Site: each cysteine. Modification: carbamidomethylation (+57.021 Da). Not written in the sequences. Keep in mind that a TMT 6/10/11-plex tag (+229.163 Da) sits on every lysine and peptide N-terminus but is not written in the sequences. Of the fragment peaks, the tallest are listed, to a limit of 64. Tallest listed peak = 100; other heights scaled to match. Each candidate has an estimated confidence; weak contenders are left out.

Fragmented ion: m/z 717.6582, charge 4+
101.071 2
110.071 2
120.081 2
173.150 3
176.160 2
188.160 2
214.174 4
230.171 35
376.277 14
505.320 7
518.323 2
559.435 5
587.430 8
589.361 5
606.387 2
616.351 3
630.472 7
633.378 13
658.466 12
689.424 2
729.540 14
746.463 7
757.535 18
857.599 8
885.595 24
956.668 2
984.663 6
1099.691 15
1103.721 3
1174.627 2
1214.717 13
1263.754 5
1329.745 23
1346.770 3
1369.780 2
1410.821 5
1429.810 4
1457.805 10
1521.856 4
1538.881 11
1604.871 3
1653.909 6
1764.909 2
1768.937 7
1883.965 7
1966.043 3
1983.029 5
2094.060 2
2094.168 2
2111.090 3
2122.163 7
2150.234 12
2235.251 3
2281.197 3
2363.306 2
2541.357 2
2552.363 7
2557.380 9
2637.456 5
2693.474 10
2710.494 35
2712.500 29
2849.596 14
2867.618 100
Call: KAVQVDDDQFCKIQEK
ID confidence: almost certain, 99%
Modifications: only the fixed ones
Elemental formula: C115[13C]16H215N27[15N]4O37S
Monoisotopic mass: 2866.6034 Da
Precursor error: +0.1 ppm
Explained intensity: 73%
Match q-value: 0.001
Protein: Suppressor of IKBKE 1 (SIKE1, Q9BRV8)
Observed mass: 2866.604 Da
Fragment matches:
376.277	y1
505.320	y2
633.378	y3
746.463	y4
1103.721	y5
1263.754	y6
1410.821	y7
1538.881	y8
1653.909	y9
1768.937	y10
1883.965	y11
1983.029	y12
2111.090	y13
2281.197	y15
587.430	b1
658.466	b2
757.535	b3
885.595	b4
984.663	b5
1099.691	b6
1214.717	b7
1329.745	b8
1457.805	b9
1604.871	b10
1764.909	b11
2122.163	b12
2235.251	b13
2363.306	b14
616.351	y3-NH3
1521.856	y8-NH3
2094.060	y13-NH3
559.435	a1
630.472	a2
729.540	a3
857.599	a4
956.668	a5
1429.810	a9
2094.168	a12
2867.618	prec
101.071	Imm-Q
120.081	Imm-F
230.171	cleaved tag

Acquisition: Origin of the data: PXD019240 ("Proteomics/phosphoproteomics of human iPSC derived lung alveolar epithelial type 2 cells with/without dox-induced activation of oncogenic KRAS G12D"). Sample species: Homo sapiens. Sample conditions: strain: iPSC line with NKX2-1 GFP and SFTPC tdTomato reporters; material: iPSC-derived alveolar epithelial type 2 cells; genotype: doxycycline-inducible KRAS G12D in AAVS1; extract: whole proteome; tmt mix: doxycycline vs vehicle. The protease used was trypsin. The instrument in this experiment was Q Exactive HF-X. Processing: isotope clusters collapsed and converted to charge 1; other peaks left as measured.